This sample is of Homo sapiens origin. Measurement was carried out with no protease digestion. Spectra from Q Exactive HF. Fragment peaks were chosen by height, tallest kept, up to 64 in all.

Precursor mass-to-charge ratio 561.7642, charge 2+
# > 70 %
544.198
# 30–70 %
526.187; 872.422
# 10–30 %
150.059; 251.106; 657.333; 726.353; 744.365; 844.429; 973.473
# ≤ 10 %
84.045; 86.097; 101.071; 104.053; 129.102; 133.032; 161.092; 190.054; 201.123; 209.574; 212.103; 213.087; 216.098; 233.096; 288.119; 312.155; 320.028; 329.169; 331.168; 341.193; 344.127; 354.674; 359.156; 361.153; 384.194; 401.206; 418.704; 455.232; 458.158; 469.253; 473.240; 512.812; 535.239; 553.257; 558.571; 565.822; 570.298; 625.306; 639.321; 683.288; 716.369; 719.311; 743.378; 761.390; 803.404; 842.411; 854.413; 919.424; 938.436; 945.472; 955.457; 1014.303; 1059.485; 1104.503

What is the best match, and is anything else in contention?
1) SPRAGTSSQTM (confidence 99%)

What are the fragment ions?
84.045 -> imm. Q-NH3 | 101.071 -> imm. Q | 104.053 -> imm. M | 150.059 -> y1 | 233.096 -> y2-H2O | 251.106 -> y2 | 329.169 -> b7(2+) | 341.193 -> b3 | 361.153 -> y3-H2O | 469.253 -> b5 | 570.298 -> b6 | 639.321 -> b7-H2O | 657.333 -> b7 | 716.369 -> a8 | 726.353 -> b8-H2O | 744.365 -> b8 | 844.429 -> a9 | 854.413 -> b9-H2O | 872.422 -> b9 | 938.436 -> y9 | 945.472 -> a10 | 955.457 -> b10-H2O | 973.473 -> b10